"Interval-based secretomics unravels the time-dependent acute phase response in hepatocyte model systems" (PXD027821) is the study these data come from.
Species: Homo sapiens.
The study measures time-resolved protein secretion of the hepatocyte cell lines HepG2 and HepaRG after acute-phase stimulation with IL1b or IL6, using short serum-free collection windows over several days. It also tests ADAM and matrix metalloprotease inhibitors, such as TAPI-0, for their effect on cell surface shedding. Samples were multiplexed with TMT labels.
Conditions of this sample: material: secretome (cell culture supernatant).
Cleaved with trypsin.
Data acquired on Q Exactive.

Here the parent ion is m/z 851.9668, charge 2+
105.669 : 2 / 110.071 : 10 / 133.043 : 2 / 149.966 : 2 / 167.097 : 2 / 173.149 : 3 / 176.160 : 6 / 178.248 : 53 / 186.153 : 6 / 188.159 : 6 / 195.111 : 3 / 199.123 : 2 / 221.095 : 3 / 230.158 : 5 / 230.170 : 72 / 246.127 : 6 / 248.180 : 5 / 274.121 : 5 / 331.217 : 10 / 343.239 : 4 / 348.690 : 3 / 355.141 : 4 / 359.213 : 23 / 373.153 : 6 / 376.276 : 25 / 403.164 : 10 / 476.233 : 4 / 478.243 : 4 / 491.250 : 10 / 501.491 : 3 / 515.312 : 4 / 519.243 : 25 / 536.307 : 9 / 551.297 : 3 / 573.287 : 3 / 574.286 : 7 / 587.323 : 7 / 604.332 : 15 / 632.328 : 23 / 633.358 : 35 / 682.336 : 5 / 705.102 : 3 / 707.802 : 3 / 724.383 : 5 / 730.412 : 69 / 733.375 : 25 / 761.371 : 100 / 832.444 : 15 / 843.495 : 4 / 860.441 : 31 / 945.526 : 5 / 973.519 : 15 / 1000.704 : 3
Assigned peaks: 761.371 (b(4)), 230.170 (whole tag), 730.412 (y(4)), 633.358 (y(3)), 860.441 (b(5)), 376.276 (y(1)), 519.243 (b(2)), 733.375 (a(4)), 632.328 (b(3)), 359.213 (b(1)), 604.332 (a(3)), 832.444 (a(5)), 973.519 (b(6)), 403.164 (int C(cam)LE), 331.217 (a(1)), 491.250 (a(2)), 536.307 (y(2)), 246.127 (int C(cam)L-CO), 274.121 (int C(cam)L), 945.526 (a(6)), 843.495 (y(5)), 355.141 (int PPC(cam)), 195.111 (int PP), 133.043 (C(cam) immonium)
Best match: (tmt)-EC(cam)LEVIPPC(cam)K(tmt)
P(correct): 99%
PTMs: a TMT 6/10/11-plex tag on the N-terminus, carbamidomethylation on C2, carbamidomethylation on C9 and a TMT 6/10/11-plex tag on K10
Theoretical neutral mass: 1701.9199 Da
Error: -0.5 ppm
Explained intensity: 76%
Cleavages seen: 9 of 9
Protein: Guanine nucleotide exchange factor VAV2 (VAV2, P52735)
Location: 564-573
Protein's organism: Homo sapiens
Residues the ladder does not order: none